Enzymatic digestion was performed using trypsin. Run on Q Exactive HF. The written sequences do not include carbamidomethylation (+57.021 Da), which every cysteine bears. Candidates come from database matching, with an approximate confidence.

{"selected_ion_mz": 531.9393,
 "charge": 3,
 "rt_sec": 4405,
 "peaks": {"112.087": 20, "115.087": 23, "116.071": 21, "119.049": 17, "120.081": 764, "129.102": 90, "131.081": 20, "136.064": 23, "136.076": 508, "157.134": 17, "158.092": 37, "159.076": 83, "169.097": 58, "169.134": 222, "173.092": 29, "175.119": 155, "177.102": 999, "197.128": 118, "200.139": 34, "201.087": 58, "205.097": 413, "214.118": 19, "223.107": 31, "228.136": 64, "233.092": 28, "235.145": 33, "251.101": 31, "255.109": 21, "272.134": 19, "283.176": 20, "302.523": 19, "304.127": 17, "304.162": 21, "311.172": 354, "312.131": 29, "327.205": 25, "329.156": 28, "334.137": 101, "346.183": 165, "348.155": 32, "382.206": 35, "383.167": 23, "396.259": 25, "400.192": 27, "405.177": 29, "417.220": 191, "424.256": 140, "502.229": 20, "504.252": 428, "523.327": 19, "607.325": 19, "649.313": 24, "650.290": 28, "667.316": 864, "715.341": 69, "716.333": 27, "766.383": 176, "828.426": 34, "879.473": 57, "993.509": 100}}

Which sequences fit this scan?
GFEAPVNLVYSAGNR
Reliability: 0.99

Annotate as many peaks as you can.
{"112.09": "immonium R-NH3", "120.08": "immonium F", "131.08": "internal SA-CO", "136.08": "immonium Y", "158.09": "y1-NH3", "159.08": "internal SA", "169.10": "internal AP", "169.13": "internal PV-CO", "173.09": "internal EA-CO", "175.12": "y1", "177.10": "a2", "197.13": "internal PV", "200.14": "internal NL-CO", "201.09": "internal EA", "205.10": "b2", "214.12": "internal VN", "223.11": "internal YS-CO", "228.14": "internal NL", "233.09": "internal YS-H2O", "251.10": "internal YS", "272.13": "y2-NH3", "311.17": "internal PVN", "327.21": "internal VNL", "329.16": "y3-NH3", "334.14": "b3", "346.18": "y3", "348.16": "internal FEA", "382.21": "internal APVN", "400.19": "y4-NH3", "405.18": "b4", "417.22": "y4", "424.26": "internal PVNL", "502.23": "b5", "504.25": "y5", "523.33": "internal PVNLV", "650.29": "y6-NH3", "667.32": "y6", "715.34": "b7", "766.38": "y7", "828.43": "b8", "879.47": "y8", "993.51": "y9"}

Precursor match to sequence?
The computed m/z is 531.9388; the error is therefore +0.9 ppm.

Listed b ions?
b2, b3, b4, b5, b7 and b8.